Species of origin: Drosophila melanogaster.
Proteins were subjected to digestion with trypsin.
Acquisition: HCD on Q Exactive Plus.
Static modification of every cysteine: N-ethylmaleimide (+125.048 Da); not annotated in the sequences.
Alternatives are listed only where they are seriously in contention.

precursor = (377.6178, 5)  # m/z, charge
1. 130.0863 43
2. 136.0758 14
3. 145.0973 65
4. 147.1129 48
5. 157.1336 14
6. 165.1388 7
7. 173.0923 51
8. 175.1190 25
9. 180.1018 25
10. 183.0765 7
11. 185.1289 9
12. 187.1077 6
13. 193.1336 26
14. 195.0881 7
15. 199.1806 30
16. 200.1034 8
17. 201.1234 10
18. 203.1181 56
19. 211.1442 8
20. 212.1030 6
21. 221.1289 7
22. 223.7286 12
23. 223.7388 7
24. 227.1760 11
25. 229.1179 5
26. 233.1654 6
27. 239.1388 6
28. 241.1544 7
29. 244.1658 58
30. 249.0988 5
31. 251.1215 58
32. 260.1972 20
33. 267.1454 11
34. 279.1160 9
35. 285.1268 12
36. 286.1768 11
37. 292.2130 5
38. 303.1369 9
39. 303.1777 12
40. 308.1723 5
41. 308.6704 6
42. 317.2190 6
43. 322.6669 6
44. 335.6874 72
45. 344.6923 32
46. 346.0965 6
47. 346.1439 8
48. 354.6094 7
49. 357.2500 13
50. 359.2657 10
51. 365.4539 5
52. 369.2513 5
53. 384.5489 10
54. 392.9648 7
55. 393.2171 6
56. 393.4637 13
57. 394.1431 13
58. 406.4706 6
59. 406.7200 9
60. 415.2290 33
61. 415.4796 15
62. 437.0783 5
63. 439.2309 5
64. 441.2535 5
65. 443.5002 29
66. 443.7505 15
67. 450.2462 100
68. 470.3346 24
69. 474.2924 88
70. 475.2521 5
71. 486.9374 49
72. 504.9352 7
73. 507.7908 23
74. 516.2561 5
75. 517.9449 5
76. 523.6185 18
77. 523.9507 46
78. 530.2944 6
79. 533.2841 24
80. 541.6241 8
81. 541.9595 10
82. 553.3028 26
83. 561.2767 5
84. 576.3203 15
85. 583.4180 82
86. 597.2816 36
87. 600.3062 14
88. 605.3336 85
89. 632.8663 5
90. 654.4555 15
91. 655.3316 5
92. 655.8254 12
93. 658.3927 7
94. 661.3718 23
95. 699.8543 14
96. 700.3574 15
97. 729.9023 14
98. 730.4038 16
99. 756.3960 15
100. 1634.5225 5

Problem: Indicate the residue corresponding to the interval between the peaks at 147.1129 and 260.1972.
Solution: For a gap of 113.0843, the match is leucine or isoleucine (L/I), with residue mass 113.0841.

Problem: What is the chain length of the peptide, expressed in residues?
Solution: Residues: 17.

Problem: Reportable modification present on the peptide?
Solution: No.

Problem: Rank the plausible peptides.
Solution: LLAQHGIHAERPPFGIK
Certainty: 99%

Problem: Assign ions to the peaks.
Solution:
147.1129	y1+
260.1972	y2+
317.2190	y3+
658.3927	y6+
507.7908	y9++
576.3203	y10++
384.5489	y10+++
632.8663	y11++
661.3718	y12++
441.2535	y12+++
729.9023	y13++
486.9374	y13+++
553.3028	y15+++
227.1760	b2+
130.0863	y1-NH3+
605.3336	b11-NH3++
199.1806	a2+
308.1723	internal HGI
450.2462	internal LAQH
730.4038	y13++ 13C

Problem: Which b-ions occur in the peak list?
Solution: b2.

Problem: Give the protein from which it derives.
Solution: Nuclear pore membrane glycoprotein 210 (Gp210, A1Z6H7), residues 844 to 860.

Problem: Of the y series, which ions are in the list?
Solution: y1, y2, y3, y6, y9, y10, y11, y12, y13 and y15.

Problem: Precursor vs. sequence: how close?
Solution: The calculated m/z is 377.6179, so the error is -0.2 ppm.